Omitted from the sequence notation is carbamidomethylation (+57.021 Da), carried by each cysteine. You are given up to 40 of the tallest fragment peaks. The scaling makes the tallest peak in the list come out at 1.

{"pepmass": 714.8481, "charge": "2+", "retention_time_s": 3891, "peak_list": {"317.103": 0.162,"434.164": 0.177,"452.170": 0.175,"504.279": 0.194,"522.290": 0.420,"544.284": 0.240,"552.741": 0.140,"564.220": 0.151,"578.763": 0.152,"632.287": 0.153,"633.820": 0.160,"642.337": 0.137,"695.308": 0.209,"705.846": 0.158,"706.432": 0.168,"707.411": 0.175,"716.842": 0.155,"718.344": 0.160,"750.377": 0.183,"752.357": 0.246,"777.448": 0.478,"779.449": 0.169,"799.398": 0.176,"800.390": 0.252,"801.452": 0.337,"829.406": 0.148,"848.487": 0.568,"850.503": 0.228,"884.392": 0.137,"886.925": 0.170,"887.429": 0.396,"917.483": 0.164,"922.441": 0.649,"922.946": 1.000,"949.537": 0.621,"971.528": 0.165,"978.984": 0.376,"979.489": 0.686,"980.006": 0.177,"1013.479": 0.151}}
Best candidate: GSGDYTAAIAFLDK, 85%
Formula: C64H97N15O22 | Matched intensity: 24% | Bond coverage: 4 of 13 | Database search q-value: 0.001 | Source protein: DnaJ homolog subfamily C member 3 (DNAJC3, Q13217) | Position in protein: 166-179 | Protein's organism: Homo sapiens | Peptide ends: one end was not made by the enzyme
Fragment ions:
522.29 → y4
777.45 → y7
848.49 → y8
949.54 → y9
504.28 → y4-18
633.82 → y12-18^2
705.85 → prec-18^2

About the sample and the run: The sample derives from Homo sapiens. Conditions of this sample: material: esophagogastric junction tissue. The digest was prepared with trypsin. Which instrument? autoflex.